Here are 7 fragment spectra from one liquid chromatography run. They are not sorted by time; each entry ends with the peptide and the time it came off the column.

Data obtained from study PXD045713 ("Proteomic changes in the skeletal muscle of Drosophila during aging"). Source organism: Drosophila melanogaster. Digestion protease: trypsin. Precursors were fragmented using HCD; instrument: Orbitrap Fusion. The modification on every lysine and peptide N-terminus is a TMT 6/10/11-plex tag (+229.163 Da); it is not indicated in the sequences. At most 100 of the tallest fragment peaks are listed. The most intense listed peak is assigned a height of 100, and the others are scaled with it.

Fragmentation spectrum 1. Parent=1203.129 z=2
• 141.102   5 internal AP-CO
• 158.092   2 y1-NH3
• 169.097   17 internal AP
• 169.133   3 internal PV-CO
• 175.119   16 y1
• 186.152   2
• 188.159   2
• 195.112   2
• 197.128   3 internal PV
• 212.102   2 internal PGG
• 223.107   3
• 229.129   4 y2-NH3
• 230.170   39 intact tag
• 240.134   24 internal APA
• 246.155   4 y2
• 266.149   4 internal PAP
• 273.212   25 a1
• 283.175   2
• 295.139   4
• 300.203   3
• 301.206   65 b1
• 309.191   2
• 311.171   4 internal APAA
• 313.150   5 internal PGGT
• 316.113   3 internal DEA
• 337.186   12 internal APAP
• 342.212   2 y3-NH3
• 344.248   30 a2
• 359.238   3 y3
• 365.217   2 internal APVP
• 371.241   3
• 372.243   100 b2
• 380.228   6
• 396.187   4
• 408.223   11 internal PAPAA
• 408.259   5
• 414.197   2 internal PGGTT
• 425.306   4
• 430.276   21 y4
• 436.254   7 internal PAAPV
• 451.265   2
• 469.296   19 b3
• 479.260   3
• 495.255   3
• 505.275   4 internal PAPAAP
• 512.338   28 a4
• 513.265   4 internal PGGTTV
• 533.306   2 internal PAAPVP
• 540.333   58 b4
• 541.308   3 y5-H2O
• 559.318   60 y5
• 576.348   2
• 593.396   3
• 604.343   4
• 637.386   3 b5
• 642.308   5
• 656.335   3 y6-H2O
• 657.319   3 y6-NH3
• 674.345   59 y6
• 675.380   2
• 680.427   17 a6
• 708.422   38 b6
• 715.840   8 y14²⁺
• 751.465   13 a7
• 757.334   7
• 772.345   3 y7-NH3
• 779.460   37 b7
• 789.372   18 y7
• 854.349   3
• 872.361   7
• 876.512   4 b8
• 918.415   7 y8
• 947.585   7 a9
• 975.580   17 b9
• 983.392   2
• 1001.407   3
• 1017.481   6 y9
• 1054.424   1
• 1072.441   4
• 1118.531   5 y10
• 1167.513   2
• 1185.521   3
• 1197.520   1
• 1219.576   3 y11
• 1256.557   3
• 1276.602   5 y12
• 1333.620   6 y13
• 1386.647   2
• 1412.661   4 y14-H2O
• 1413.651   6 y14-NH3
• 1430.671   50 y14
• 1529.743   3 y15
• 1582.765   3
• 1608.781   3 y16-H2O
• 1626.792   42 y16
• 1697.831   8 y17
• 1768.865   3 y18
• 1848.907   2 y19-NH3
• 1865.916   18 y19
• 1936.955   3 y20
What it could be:
- AAPAPAAPVPGGTTVEDDEALAR, 0.99
RT: 62.9 min

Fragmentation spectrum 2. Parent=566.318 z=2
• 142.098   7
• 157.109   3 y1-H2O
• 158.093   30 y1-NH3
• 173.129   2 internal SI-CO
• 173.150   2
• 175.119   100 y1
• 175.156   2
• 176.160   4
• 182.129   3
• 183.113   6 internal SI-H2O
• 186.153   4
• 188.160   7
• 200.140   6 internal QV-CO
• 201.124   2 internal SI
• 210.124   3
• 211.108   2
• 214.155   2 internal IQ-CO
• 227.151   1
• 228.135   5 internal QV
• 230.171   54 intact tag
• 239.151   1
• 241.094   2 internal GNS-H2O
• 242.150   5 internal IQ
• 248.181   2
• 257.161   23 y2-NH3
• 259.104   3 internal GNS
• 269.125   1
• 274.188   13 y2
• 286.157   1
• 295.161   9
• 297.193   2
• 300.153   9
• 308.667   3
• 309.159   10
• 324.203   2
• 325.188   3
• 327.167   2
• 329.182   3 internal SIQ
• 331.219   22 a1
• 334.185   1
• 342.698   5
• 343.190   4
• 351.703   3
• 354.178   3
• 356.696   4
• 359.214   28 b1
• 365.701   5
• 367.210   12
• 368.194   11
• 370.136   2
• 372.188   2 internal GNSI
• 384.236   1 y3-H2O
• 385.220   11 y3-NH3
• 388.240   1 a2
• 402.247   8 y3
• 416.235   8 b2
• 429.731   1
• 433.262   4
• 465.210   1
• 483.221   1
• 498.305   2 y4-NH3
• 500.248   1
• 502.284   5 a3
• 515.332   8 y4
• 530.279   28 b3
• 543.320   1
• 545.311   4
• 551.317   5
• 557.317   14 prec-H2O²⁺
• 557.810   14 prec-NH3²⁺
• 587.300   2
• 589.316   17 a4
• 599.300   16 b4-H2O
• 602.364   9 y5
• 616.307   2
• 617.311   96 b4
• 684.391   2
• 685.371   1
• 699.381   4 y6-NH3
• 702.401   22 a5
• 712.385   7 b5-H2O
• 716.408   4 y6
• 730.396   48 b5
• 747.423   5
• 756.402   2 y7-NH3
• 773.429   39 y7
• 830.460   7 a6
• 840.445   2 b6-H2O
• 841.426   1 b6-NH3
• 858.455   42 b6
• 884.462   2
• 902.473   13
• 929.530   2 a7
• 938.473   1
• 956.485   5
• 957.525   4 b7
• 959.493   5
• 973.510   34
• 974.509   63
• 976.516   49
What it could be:
- EGNSIQVR, 0.99
RT: 29.9 min

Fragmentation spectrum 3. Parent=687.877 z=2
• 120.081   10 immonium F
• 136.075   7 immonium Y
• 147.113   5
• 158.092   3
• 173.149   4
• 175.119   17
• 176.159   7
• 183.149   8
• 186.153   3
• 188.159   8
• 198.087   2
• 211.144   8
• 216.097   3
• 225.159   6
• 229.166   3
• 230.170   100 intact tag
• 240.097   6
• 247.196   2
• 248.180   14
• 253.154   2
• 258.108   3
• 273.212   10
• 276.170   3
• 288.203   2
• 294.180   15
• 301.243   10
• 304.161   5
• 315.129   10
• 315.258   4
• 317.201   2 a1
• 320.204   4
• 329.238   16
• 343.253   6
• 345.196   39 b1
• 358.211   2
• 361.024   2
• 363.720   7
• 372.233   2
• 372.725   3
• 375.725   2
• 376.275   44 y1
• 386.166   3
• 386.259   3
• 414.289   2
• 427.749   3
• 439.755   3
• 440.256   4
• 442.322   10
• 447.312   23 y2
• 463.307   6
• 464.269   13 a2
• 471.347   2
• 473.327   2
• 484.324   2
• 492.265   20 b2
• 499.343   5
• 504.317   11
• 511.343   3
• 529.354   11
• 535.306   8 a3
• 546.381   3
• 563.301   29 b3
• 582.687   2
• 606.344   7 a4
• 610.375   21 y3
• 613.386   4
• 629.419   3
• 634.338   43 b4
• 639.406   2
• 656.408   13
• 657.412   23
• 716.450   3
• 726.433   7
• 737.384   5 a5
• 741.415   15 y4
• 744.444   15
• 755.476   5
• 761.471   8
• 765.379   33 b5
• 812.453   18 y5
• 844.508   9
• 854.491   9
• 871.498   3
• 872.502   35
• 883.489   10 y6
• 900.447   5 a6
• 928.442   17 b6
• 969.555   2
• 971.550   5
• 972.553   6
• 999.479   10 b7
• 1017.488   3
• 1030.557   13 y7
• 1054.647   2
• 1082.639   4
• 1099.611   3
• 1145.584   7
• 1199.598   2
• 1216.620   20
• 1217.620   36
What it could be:
- DFAAMYAK, 0.99
RT: 67.3 min

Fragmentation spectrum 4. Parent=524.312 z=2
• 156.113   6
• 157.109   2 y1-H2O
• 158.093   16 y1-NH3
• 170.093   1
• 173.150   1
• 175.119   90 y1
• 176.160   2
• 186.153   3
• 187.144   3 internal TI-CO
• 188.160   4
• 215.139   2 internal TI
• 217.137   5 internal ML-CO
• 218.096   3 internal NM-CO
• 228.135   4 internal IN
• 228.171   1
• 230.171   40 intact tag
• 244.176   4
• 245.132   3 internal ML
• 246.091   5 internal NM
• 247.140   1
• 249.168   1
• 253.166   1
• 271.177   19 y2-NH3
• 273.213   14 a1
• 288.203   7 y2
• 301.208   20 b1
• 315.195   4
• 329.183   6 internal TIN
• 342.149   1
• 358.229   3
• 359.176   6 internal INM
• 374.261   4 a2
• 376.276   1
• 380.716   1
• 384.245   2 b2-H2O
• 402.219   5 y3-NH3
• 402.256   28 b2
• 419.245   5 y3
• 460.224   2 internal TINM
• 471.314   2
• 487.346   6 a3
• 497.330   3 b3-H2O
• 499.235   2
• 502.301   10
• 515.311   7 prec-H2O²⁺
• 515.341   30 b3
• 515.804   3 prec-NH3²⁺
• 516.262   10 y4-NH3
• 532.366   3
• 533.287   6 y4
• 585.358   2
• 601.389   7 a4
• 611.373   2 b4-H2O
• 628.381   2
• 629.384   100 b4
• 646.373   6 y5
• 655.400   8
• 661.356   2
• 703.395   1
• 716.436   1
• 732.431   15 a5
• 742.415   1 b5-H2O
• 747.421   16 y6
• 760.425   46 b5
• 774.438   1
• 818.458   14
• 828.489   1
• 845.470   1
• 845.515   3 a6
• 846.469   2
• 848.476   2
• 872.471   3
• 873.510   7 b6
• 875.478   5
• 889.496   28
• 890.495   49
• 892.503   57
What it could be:
- ATINMLR, 0.99
RT: 51.5 min

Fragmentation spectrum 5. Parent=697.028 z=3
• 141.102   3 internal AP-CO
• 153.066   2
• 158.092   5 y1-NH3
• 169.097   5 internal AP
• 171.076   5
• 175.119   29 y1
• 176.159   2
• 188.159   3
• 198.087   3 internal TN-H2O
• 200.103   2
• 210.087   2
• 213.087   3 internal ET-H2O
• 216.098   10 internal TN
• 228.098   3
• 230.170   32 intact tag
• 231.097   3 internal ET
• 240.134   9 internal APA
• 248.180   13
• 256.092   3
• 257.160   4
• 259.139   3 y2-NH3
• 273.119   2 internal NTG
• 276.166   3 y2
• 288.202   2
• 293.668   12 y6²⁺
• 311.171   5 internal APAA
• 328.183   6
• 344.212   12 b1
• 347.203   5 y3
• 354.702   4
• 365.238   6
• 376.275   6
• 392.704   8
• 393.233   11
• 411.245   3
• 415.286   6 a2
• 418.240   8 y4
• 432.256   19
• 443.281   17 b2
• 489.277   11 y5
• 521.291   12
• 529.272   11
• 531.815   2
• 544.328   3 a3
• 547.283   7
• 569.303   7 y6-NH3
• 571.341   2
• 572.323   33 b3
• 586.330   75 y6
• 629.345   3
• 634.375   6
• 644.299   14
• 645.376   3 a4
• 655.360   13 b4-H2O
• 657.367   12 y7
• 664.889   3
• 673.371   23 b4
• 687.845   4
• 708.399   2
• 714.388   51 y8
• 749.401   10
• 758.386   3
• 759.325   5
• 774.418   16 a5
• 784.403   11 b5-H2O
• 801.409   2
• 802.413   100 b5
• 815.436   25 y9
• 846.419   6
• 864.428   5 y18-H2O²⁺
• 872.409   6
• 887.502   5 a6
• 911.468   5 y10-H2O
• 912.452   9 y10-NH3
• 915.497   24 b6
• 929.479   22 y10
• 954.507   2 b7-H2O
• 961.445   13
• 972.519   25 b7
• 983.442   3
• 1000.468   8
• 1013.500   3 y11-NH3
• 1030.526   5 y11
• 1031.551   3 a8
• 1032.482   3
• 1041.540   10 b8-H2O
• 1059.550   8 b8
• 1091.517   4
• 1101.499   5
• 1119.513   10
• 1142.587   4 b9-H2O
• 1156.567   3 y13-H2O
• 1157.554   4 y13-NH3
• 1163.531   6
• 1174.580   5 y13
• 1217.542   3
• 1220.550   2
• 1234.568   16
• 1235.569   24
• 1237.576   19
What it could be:
- NVETELGSTNTGAPAAATR, 0.99
RT: 41.3 min

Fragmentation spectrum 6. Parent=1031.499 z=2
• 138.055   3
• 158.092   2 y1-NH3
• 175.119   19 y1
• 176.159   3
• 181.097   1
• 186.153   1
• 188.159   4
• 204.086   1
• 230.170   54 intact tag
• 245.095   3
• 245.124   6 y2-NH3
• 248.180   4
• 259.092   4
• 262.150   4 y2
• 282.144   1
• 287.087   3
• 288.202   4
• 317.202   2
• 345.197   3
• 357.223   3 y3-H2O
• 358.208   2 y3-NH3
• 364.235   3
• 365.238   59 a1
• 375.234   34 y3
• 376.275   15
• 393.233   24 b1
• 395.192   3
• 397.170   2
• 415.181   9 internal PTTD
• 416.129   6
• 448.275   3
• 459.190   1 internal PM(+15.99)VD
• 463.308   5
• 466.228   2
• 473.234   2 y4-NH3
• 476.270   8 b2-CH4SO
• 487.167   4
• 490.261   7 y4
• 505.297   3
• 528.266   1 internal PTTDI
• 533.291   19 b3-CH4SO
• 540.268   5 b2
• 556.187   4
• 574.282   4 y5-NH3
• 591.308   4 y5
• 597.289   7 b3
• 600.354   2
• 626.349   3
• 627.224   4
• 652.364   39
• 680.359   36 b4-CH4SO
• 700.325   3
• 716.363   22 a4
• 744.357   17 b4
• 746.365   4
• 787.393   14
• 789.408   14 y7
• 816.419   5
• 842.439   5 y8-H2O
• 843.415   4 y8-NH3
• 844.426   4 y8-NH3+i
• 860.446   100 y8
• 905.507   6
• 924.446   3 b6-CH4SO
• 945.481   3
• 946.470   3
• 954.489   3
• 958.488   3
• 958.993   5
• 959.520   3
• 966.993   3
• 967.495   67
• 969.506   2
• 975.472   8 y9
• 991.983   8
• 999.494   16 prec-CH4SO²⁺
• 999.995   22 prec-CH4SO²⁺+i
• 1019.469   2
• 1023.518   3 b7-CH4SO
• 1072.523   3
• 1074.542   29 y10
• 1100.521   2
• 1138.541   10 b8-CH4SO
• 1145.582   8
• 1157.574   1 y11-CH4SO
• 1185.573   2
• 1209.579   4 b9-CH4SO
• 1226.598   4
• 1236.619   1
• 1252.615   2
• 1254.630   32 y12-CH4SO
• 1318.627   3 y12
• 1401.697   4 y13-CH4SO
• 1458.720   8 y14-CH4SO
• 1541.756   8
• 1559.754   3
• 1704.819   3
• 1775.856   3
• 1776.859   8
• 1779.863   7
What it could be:
- YM(+15.99)GFPM(+15.99)VDAPTTDISR, 0.90
RT: 73.3 min

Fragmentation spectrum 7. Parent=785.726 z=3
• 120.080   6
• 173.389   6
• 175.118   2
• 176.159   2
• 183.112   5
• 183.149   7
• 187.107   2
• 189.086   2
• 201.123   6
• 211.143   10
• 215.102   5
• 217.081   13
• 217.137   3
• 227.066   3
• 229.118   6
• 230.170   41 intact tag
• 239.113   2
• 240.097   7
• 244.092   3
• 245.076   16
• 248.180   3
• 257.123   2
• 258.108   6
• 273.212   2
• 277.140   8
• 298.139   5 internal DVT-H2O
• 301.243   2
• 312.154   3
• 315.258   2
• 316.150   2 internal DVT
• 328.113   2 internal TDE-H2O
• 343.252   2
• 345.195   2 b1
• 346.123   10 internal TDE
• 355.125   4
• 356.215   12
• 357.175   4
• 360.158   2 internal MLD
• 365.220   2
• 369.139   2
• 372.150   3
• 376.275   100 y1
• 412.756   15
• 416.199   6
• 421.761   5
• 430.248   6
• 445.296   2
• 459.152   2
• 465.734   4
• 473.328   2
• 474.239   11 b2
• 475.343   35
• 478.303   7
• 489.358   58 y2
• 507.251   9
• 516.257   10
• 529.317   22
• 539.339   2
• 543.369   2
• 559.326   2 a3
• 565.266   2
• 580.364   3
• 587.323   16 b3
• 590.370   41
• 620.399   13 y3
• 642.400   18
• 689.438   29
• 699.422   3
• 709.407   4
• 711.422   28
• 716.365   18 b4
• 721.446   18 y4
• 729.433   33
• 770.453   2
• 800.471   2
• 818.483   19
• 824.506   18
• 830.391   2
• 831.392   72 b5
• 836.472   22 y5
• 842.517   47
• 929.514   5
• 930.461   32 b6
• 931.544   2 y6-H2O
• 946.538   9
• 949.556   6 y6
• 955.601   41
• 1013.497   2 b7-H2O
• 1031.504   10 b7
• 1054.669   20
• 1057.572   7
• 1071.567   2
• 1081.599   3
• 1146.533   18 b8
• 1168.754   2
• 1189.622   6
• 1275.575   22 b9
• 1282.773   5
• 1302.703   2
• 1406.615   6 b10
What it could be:
- DEIEDVTDEMLDTMIK, 0.99
RT: 138.4 min